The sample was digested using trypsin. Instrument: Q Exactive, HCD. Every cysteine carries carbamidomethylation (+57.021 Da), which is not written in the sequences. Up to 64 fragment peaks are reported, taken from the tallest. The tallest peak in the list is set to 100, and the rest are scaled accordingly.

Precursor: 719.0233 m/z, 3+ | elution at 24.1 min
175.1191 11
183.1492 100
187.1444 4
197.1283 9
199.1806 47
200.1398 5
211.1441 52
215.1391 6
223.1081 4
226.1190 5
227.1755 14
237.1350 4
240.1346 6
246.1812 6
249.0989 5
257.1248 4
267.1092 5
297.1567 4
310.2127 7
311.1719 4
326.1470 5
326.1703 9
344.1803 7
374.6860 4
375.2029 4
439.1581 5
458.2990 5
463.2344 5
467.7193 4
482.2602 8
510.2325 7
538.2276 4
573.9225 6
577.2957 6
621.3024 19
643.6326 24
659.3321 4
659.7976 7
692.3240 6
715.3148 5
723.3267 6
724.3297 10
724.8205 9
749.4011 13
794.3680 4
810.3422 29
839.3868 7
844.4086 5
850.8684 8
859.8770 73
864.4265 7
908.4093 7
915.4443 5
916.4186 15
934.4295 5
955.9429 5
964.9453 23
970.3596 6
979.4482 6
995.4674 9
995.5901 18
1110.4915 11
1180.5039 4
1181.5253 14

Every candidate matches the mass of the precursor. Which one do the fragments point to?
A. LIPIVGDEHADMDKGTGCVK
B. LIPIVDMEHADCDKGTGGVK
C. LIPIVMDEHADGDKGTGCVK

Candidate A. How many b and y ions does each candidate match? 15 for A, 6 for B and 11 for C.

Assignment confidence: 0.99
Peak annotations: y2 at 246.1812, y4 at 463.2344, y6 at 621.3024, y7 at 749.4011, y7 2+ at 375.2029, y8 at 864.4265, y9 at 995.4674, y10 at 1110.4915, y11 at 1181.5253, y12 2+ at 659.7976, y15 2+ at 810.3422, y16 2+ at 859.8770, y17 2+ at 916.4186, y18 2+ at 964.9453, y18 3+ at 643.6326, b2 at 227.1755, y13-H2O 2+ at 715.3148, y16-H2O 2+ at 850.8684, y18-H2O 2+ at 955.9429, a2 at 199.1806, int(IP-CO) at 183.1492, int(IP) at 211.1441, int(EH-H2O) at 249.0989, int(EH) at 267.1092, int(PIV) at 310.2127, int(GDEH) at 439.1581, int(PIVGD) at 482.2602